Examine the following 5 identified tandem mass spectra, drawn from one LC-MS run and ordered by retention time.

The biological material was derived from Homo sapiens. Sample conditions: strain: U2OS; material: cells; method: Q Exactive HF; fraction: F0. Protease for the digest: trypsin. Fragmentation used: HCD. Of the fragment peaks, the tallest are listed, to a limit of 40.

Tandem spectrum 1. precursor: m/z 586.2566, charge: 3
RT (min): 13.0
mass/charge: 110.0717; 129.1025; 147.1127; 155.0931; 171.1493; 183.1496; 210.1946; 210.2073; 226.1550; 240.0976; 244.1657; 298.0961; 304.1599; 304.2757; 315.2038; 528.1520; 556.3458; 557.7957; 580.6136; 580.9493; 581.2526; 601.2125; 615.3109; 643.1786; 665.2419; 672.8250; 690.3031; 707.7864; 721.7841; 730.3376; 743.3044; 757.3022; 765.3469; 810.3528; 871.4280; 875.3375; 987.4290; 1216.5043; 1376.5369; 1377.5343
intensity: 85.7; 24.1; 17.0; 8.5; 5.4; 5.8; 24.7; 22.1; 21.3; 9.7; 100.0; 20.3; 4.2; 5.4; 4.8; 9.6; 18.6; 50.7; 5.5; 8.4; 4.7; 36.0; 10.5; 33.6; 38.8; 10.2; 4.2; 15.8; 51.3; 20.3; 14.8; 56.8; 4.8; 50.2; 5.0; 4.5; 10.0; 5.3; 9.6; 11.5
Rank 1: HC[Carbamidomethyl]DDDGRTEN[Deamidated]GALAPK
Estimated probability: 99%
Precursor error: -0.1 ppm
Share of listed intensity explained: 78%
Source protein: Zinc finger protein 24 (ZNF24, P17028)
Neutral mass: 1755.748 Da
Annotated peaks: {"y2": 244.1657, "immonium H": 110.0717, "b14++": 757.3022, "b13++": 721.7841, "y11++": 557.7957, "y15++": 810.3528, "b12++": 665.2419, "b10++": 601.2125, "b5": 643.1786, "y1-H2O": 129.1025, "y2-H2O": 226.1550, "b2": 298.0961, "y14++": 730.3376, "y6": 556.3458, "y1": 147.1127, "y12++": 615.3109, "y13++": 672.8250, "b4": 528.1520, "y3": 315.2038}

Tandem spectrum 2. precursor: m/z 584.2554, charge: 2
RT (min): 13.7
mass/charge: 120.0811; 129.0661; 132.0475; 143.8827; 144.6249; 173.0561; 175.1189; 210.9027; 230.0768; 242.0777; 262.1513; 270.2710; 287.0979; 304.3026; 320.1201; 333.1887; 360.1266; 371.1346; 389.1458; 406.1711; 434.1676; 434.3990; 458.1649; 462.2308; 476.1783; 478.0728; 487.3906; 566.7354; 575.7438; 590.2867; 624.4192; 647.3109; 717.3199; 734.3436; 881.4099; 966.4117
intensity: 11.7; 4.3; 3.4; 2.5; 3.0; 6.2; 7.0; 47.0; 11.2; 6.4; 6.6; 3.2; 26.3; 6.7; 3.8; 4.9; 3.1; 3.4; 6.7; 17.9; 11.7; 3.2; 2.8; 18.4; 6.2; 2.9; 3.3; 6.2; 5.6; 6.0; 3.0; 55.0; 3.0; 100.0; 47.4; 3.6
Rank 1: GN[Deamidated]NFSGQEASR
Estimated probability: 98%
Precursor error: +0.9 ppm
Share of listed intensity explained: 73%
Source protein: Zinc finger and SCAN domain-containing protein 31 (ZSCAN31, Q96LW9)
Neutral mass: 1166.496 Da
Annotated peaks: {"y7": 734.3436, "y6": 647.3109, "y8": 881.4099, "b3": 287.0979, "y4": 462.2308, "a4": 406.1711, "immonium F": 120.0811, "b4": 434.1676, "N[Deamidated]N internal": 230.0768, "y1": 175.1189, "y2": 262.1513, "b2": 173.0561, "y5": 590.2867, "prec-NH3++": 575.7438, "y3": 333.1887, "y7-NH3": 717.3199}

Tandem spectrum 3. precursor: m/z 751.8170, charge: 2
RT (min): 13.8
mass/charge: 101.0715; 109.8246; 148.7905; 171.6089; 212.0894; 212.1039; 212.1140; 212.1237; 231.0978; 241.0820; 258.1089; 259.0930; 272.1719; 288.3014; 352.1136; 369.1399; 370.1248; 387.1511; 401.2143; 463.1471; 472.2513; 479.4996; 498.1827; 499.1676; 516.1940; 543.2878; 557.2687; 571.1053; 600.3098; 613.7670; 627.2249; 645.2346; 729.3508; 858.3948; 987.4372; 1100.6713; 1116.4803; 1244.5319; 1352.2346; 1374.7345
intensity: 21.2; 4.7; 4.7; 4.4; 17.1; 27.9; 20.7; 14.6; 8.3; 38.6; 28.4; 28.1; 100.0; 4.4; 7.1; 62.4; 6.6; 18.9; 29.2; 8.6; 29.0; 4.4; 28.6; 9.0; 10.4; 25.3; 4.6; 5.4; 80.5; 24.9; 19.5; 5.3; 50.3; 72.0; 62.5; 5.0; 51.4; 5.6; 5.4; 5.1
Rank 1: EEQEEEEGAAEPR
Estimated probability: 99%
Precursor error: +1.7 ppm
Share of listed intensity explained: 85%
Source protein: Calpain-15 (CAPN15, O75808)
Neutral mass: 1501.619 Da
Annotated peaks: {"y2": 272.1719, "y6": 600.3098, "y8": 858.3948, "y9": 987.4372, "b3-H2O": 369.1399, "y10": 1116.4803, "y7": 729.3508, "b2-H2O": 241.0820, "y3": 401.2143, "y4": 472.2513, "b4-H2O": 498.1827, "EQ internal": 258.1089, "b2": 259.0930, "y5": 543.2878, "y11-H2O++": 613.7670, "immonium Q": 101.0715, "b5-H2O": 627.2249, "b3": 387.1511, "b4": 516.1940, "b4-NH3": 499.1676, "a2": 231.0978, "b3-NH3": 370.1248, "y11": 1244.5319, "b5": 645.2346}

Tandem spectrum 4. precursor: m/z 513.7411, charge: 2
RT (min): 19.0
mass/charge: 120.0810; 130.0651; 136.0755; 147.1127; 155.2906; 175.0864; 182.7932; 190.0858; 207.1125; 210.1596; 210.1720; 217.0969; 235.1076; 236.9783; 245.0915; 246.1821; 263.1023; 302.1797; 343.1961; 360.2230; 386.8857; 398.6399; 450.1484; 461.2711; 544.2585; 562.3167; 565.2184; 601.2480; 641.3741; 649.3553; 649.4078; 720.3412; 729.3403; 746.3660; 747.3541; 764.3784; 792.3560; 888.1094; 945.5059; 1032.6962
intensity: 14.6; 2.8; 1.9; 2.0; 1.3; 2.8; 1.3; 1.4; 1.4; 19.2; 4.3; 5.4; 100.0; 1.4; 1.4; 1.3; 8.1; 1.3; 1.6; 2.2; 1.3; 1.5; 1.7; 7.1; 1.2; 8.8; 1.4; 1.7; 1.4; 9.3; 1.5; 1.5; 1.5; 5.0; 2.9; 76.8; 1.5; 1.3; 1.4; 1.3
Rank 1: DFN[Deamidated]STTNVK
Estimated probability: 99%
Precursor error: +1.1 ppm
Share of listed intensity explained: 79%
Source protein: Zinc finger protein 623 (ZNF623, O75123)
Neutral mass: 1025.468 Da
Annotated peaks: {"a2": 235.1076, "y7": 764.3784, "immonium F": 120.0810, "y6": 649.3553, "y5": 562.3167, "b2": 263.1023, "y4": 461.2711, "y7-H2O": 746.3660, "y7-NH3": 747.3541, "y3": 360.2230, "y1": 147.1127, "y3-NH3": 343.1961, "b2-H2O": 245.0915, "y2": 246.1821}

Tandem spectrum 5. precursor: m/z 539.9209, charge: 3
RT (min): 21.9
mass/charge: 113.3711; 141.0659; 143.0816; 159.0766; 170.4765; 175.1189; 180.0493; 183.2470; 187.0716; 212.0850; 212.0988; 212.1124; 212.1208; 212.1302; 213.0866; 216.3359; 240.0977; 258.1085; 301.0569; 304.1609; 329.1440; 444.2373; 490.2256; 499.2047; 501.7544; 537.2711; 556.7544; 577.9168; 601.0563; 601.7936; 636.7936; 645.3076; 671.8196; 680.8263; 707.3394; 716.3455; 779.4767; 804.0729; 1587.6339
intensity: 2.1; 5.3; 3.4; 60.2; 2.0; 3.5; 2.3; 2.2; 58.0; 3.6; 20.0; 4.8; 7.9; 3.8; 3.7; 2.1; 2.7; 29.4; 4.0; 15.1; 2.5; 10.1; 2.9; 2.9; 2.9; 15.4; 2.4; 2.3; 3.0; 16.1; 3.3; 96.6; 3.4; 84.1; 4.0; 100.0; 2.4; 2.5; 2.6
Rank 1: DAAASEADRQLGEER
Estimated probability: 99%
Precursor error: +1.1 ppm
Share of listed intensity explained: 86%
Source protein: DNA repair and recombination protein RAD54-like (RAD54L, Q92698)
Neutral mass: 1616.741 Da
Annotated peaks: {"y13++": 716.3455, "y11++": 645.3076, "y12++": 680.8263, "a2": 159.0766, "b2": 187.0716, "b3": 258.1085, "y10++": 601.7936, "y9++": 537.2711, "y2": 304.1609, "y7++": 444.2373, "y13-H2O++": 707.3394, "y1": 175.1189, "AA internal": 143.0816, "y12-H2O++": 671.8196, "y11-NH3++": 636.7936, "y8++": 501.7544, "y4": 490.2256, "b3-H2O": 240.0977, "b4": 329.1440}